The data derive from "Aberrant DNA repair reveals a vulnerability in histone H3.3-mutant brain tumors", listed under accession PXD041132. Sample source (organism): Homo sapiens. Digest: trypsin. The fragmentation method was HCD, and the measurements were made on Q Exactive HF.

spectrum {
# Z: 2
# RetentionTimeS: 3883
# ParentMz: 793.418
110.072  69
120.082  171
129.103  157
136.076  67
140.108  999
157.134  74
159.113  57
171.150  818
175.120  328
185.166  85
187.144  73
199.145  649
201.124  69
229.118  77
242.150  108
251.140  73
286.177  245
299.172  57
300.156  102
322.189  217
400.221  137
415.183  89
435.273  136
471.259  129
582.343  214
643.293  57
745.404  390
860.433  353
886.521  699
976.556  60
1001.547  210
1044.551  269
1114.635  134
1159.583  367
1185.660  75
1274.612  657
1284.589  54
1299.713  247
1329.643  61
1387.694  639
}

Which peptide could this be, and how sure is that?
#1 VVLDDK(prop)DYFLFR [strong]

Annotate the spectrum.
120.082 (imm(F)); 136.076 (imm(Y)); 171.150 (a2); 175.120 (y1); 199.145 (b2); 201.124 (internal LD-CO); 229.118 (internal LD); 300.156 (internal DK(prop)); 322.189 (y2); 415.183 (internal DDK(prop)); 435.273 (y3); 582.343 (y4); 745.404 (y5); 860.433 (y6); 1044.551 (y7); 1159.583 (y8); 1274.612 (y9); 1387.694 (y10)